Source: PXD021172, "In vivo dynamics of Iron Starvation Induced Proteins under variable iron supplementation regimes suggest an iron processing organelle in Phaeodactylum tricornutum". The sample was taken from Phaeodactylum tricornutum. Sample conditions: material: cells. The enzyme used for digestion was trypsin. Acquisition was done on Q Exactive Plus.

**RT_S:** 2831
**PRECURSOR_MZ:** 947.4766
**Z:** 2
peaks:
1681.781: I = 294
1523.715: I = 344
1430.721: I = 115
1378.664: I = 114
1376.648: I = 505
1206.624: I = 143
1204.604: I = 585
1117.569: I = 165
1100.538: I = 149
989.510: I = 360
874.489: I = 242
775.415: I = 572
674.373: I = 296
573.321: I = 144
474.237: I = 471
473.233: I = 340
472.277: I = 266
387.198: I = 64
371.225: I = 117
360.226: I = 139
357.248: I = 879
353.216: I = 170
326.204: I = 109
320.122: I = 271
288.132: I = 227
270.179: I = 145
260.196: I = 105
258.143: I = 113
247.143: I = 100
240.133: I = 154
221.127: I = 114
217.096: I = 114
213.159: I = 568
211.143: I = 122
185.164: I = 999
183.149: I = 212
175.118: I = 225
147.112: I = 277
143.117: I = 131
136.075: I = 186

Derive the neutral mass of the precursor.
1892.939 Da, the result of (m/z minus 1.00728) times 2.

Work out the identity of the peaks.
185.164 -> a2+, 357.248 -> y3+, 1204.604 -> y11+, 775.415 -> y7+, 213.159 -> b2+, 1376.648 -> y12+, 989.510 -> y9+, 1523.715 -> y13+, 674.373 -> y6+, 1681.781 -> y15+, 147.112 -> y1+, 320.122 -> FD(+57.02) internal, 472.277 -> y4+, 874.489 -> y8+, 183.149 -> PI-CO internal, 353.216 -> b4-H2O+, 1117.569 -> y10+, 240.133 -> VGT-H2O internal, 1100.538 -> y10-NH3+, 270.179 -> b3+, 573.321 -> y5+, 211.143 -> PI internal, 371.225 -> b4+, 258.143 -> VGT internal, 260.196 -> y2+

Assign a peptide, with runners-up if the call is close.
IVGTFD(+57.02)SQDVTTTDPIK
Confidence: good

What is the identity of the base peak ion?
m/z 185.164 is assigned as a2+, that is, the first 2 residues (IV), charge 1+, minus CO.